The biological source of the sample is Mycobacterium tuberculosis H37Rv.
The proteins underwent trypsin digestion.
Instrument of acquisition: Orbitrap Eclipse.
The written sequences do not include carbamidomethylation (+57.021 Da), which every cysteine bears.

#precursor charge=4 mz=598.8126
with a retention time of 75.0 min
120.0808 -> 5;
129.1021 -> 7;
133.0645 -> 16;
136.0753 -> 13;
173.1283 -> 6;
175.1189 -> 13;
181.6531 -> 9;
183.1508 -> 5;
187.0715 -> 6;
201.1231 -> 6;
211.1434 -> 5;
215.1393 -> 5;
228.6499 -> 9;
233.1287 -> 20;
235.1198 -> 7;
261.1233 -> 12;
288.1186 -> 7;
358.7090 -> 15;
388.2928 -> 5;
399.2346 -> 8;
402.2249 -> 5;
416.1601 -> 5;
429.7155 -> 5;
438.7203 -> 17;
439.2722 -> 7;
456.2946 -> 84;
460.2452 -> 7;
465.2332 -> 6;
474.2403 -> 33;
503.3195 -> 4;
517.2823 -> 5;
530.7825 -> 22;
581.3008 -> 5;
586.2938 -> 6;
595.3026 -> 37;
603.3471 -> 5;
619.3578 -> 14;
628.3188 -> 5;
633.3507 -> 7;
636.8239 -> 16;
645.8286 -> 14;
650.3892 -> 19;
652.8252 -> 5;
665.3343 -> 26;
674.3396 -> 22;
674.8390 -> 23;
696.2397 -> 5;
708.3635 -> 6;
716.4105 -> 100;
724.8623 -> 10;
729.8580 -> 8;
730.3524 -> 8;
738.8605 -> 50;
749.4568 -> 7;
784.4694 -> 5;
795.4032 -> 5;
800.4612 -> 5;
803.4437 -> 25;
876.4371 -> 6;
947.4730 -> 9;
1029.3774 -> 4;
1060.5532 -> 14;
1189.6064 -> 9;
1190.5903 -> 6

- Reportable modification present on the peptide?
  No, none to report.

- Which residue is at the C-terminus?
  The residue is arginine (R).

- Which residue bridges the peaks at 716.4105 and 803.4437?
  The gap equals 87.0332 and corresponds to serine (S), which has a residue mass of 87.0320.

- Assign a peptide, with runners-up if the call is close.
  EIRPHQDALETGELSPYPIAR, probability 99%

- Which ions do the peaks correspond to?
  {"y1": 175.1189, "y4": 456.2946, "y4 2+": 228.6499, "y5": 619.3578, "y6": 716.4105, "y6 2+": 358.7090, "y7": 803.4437, "y7 2+": 402.2249, "y18 3+": 665.3343, "b3": 399.2346, "b5": 633.3507, "b7": 876.4371, "b7 2+": 438.7203, "b8": 947.4730, "b8 2+": 474.2403, "b9": 1060.5532, "b9 2+": 530.7825, "b10": 1189.6064, "b10 2+": 595.3026, "b11 2+": 645.8286, "b12 2+": 674.3396, "b13 2+": 738.8605, "b14 2+": 795.4032, "y4-NH3": 439.2722, "b7-H2O 2+": 429.7155, "b8-H2O 2+": 465.2332, "b10-H2O 2+": 586.2938, "b11-H2O 2+": 636.8239, "b13-H2O 2+": 729.8580, "b13-NH3 2+": 730.3524, "a2": 215.1393, "int LS-CO": 173.1283, "int PI-CO": 183.1508, "int DA": 187.0715, "int LS": 201.1231, "int PI": 211.1434, "int PY-CO": 233.1287, "int PH": 235.1198, "int PY": 261.1233, "int ETG": 288.1186, "imm Y": 136.0753, "b12 2+ iso1": 674.8390}
Probable second peptide in the scan: DDPHACYSTVFDKLK, charge 3, m/z 599.28; its peaks: y3 388.2928, y4 503.3195, y5 650.3892, b6 696.2397, y6 749.4568